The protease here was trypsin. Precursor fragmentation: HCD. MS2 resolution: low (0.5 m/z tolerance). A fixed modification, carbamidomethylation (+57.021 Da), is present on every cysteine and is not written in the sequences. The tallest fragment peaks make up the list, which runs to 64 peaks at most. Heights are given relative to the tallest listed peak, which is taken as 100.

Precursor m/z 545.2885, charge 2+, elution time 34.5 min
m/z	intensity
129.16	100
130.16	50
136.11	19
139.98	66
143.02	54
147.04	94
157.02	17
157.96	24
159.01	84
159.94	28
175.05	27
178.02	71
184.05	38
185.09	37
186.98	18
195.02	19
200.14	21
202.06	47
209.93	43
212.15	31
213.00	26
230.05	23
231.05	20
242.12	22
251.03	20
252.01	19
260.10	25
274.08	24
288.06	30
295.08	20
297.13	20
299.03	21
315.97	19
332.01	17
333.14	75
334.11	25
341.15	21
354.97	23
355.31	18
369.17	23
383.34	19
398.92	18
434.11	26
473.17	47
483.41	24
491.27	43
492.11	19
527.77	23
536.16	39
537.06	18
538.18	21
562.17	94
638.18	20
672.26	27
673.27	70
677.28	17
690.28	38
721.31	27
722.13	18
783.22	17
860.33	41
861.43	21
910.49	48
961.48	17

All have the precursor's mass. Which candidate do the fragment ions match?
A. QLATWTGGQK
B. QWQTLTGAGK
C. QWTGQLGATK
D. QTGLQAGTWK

D fits best.

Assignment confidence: 99%
Fragment annotation:
147.04  y1
333.14  y2
434.11  y3
491.27  y4
562.17  y5
690.28  y6
860.33  y8
961.48  y9
230.05  b2
672.26  y6-18
638.18  b7-18
202.06  a2
536.16  prec-18(2+)
159.01  W immonium
861.43  y8 iso1